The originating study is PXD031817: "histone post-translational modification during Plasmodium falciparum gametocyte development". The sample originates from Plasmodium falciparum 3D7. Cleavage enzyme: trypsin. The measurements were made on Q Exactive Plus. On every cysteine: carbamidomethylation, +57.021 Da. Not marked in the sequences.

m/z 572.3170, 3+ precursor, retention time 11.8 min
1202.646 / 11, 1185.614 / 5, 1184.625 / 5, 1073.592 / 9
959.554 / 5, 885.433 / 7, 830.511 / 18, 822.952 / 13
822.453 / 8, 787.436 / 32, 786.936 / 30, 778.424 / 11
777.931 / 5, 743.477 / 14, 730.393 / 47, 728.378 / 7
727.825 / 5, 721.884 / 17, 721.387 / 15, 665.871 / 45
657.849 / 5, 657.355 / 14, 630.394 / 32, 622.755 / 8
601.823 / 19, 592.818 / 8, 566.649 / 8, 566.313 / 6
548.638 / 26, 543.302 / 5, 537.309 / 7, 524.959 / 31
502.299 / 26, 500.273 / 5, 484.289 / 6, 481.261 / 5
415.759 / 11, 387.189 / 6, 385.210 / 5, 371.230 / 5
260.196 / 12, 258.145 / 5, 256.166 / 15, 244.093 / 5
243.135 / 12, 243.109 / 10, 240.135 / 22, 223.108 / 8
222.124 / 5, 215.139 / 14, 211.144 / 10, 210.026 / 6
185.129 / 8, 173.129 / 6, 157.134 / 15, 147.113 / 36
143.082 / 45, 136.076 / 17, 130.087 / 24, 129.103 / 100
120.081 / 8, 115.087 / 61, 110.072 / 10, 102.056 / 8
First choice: AALEKENESLKNQLK
Confidence in the match: 0.99
Chemical formula: C73H127N21O26 | Precursor mass error: +1.8 ppm | Bonds covered: 13 of 14 | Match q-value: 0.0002 | Source protein: Vesicle-associated membrane protein, putative (PF3D7_1439800, Q8IL71) | Residues: 194-208 | Protein's organism: Plasmodium falciparum | Order not shown by the fragments: N12-Q13
Fragment matches:
  129.103 y1-H2O
  115.087 a2
  730.393 y12^2
  143.082 b2
  665.871 y11^2
  147.113 y1
  787.436 y13^2 M+1
  630.394 y5
  524.959 y13^3
  786.936 y13^2
  502.299 y4
  548.638 y14^3
  130.087 y1-NH3
  240.135 int(EK-H2O)
  601.823 y10^2
  830.511 y7
  721.884 y12-NH3^2
  157.134 int(AL-CO)
  721.387 y12-H2O^2
  256.166 b3
  657.355 y11-NH3^2
  215.139 int(LE-CO)
  743.477 y6
  822.952 y14^2 M+1
  243.135 int(LE)
  260.196 y2
  778.424 y13-NH3^2
  1202.646 y10
  415.759 y7^2
  243.109 int(NQ)
  1073.592 y9
  566.649 prec-H2O^3 M+1
  592.818 y10-H2O^2
  185.129 int(AL)
  102.056 E immonium
  822.453 y14^2
  728.378 b13^2
  885.433 b8
  566.313 prec-H2O^3
  484.289 y4-H2O
  387.189 int(EKE)
  385.210 b4
  258.145 int(EK)
  777.931 y13-H2O^2
  1185.614 y10-NH3
  959.554 y8
  371.230 y3-NH3
  1184.625 y10-H2O
  500.273 int(LEKE)
  244.093 int(EN)